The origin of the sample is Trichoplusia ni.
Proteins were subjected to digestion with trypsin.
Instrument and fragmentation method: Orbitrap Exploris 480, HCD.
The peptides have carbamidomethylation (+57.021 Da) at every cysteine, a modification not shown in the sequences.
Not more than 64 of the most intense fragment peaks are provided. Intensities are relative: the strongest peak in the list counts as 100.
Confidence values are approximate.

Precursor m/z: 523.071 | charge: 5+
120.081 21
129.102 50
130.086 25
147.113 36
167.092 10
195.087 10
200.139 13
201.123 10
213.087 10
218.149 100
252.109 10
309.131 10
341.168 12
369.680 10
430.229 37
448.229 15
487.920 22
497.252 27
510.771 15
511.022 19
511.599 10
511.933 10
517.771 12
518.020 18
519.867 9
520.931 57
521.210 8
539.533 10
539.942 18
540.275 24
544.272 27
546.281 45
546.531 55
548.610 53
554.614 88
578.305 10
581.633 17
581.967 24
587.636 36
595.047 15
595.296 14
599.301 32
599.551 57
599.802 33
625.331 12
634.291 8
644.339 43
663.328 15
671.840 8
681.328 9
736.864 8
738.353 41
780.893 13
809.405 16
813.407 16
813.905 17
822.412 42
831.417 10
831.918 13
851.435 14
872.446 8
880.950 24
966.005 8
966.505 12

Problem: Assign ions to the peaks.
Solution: 147.11 y1; 218.15 y2; 167.09 y3++; 430.23 y4; 544.27 y5; 681.33 y6; 341.17 y6++; 738.35 y7; 369.68 y7++; 851.44 y8; 671.84 b13++; 448.23 b13+++; 497.25 b14+++; 780.89 b15++; 520.93 b15+++; 831.42 b16++; 554.61 b16+++; 880.95 b17++; 587.64 b17+++; 625.33 b18+++; 966.01 b19++; 644.34 b19+++; 822.41 b24+++; 129.10 y1-H2O; 130.09 y1-NH3; 200.14 y2-H2O; 201.12 y2-NH3; 517.77 y10-NH3++; 736.86 b14-NH3++; 872.45 b17-NH3++; 195.09 GH internal; 213.09 PD internal; 252.11 HN internal; 309.13 GHN internal; 120.08 immonium F; 831.92 b16++ iso1; 966.51 b19++ iso1

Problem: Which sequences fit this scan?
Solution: MGDRGRLARASGNFATVIGHNPDAK
ID confidence: 0.99
Other contenders: none close

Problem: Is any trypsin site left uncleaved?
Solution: The count is 3, after R4, R6 and R9.

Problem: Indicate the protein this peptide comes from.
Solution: Large ribosomal subunit protein uL2 (LOC113492691, A0A7E5VCT2), residues 120 to 144.

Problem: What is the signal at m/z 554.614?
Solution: Ion: b16+++. m/z: 554.614. Corresponds to the first 16 residues (MGDRGRLARASGNFAT), charge 3+.